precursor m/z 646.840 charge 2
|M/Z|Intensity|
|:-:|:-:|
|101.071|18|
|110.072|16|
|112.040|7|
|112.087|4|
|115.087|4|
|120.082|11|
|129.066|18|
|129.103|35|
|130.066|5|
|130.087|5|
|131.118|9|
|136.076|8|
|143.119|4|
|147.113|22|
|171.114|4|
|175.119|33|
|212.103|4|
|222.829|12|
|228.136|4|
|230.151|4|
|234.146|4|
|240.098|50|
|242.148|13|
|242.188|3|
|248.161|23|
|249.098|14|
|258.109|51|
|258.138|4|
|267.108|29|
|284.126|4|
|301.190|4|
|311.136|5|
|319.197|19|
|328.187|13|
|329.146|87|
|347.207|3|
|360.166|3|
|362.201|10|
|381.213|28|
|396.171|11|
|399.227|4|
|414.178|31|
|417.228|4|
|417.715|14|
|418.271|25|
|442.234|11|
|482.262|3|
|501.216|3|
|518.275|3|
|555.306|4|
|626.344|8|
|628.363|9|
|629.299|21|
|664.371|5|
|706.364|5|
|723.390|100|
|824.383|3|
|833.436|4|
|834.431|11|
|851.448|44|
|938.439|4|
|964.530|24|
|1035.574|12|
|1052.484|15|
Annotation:
- y1, 175.119
- y3, 347.207
- y5, 555.306
- y6, 626.344
- y7, 723.390
- y7++, 362.201
- y8, 851.448
- y9, 964.530
- y10, 1035.574
- b2, 258.109
- b3, 329.146
- b4, 442.234
- y7-NH3, 706.364
- y8-H2O, 833.436
- y8-NH3, 834.431
- y8-H2O++, 417.228
- y8-NH3++, 417.715
- b2-H2O, 240.098
- b3-H2O, 311.136
- Q immonium, 101.071
- H immonium, 110.072
- R-NH3 immonium, 112.087
Candidate: [Acetyl]-SQAIQPAHATAR (prob. 99%)
Monoisotopic mass: 1291.6633 Da
Explained intensity: 53%
Neutral mass: 1291.665 Da

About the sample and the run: The sample derives from Homo sapiens. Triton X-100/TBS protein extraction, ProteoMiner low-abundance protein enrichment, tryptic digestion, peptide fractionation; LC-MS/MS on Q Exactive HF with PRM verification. The sample: material: liver tissue; method: LC-MS/MS, Q Exactive HF. Fragmentation used: HCD.